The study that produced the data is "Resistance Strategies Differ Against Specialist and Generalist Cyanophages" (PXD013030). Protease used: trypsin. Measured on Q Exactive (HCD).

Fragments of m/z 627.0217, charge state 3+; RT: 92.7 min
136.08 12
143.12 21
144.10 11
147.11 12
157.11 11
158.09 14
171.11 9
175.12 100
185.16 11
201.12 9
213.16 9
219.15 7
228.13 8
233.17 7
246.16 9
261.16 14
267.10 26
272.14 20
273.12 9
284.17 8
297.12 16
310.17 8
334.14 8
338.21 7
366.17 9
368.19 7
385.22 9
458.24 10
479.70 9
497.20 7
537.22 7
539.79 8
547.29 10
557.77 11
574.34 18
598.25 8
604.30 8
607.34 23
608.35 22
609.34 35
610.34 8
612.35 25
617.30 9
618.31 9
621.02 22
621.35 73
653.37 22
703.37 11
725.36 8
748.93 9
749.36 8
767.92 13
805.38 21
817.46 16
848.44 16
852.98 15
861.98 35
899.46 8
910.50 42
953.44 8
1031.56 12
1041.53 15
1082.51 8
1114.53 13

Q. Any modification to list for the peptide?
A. None.

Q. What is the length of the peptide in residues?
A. Residue count: 17.

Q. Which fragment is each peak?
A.
m/z 175.12: y1 +R
m/z 246.16: y2 +A
m/z 574.34: y5 +TQV
m/z 703.37: y6 +E
m/z 1031.56: y10
m/z 748.93: y14^2
m/z 861.98: y16^2 +PE
m/z 653.37: b12^2
m/z 767.92: b14^2 +TQ
m/z 817.46: b15^2 +V
m/z 852.98: b16^2 +A
m/z 157.11: y1-H2O
m/z 158.09: y1-NH3
m/z 366.17: b3-NH3
m/z 261.16: b4-H2O^2
m/z 310.17: b5-NH3^2
m/z 621.02: parent-H2O^3
m/z 621.35: parent-NH3^3
m/z 143.12: GL-CO internal
m/z 171.11: GL internal
m/z 185.16: LV-CO internal
m/z 213.16: LV internal
m/z 228.13: QV internal

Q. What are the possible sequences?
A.
#1 RPERPLVGTGLETQVAR (99%)

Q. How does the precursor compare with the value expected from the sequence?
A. The theoretical m/z is 627.0218, which gives an error of -0.1 ppm.

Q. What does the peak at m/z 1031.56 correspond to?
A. m/z 1031.56 is labelled y10, which refers to the last 10 residues (GTGLETQVAR), charge 1+.

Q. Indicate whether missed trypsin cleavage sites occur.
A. No missed cleavages.

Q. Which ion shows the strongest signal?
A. Assignment for m/z 175.12: y1, i.e. the last residue (R), charge 1+.